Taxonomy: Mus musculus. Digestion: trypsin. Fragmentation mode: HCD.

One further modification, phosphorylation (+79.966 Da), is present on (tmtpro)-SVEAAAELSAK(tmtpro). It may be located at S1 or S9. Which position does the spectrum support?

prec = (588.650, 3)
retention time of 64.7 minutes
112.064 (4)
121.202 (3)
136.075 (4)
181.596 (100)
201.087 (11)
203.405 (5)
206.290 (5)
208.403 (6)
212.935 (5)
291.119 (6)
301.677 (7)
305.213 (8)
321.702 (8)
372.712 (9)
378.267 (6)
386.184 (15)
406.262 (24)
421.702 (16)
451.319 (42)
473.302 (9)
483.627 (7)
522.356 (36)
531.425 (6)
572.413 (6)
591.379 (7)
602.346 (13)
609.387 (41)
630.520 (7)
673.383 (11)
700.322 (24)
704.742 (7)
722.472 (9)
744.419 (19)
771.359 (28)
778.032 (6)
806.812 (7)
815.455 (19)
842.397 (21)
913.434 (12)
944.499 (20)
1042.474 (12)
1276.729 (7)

S1 fits y3 at 609.387, b3 at 700.322 and b4 at 771.359; the alternative, S9, fails to. The site is S1: (tmtpro)-S(ph)VEAAAELSAK(tmtpro).

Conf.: 99%
Peak identities: 201.087 is internal EA, 305.213 is intact tag, 451.319 is y1, 473.302 is b2-H3PO4, 522.356 is y2, 591.379 is y3-H2O, 602.346 is b3-H3PO4, 609.387 is y3, 673.383 is b4-H3PO4, 700.322 is b3, 722.472 is y4, 744.419 is b5-H3PO4, 771.359 is b4, 815.455 is b6-H3PO4, 842.397 is b5, 913.434 is b6, 944.499 is b7-H3PO4, 1042.474 is b7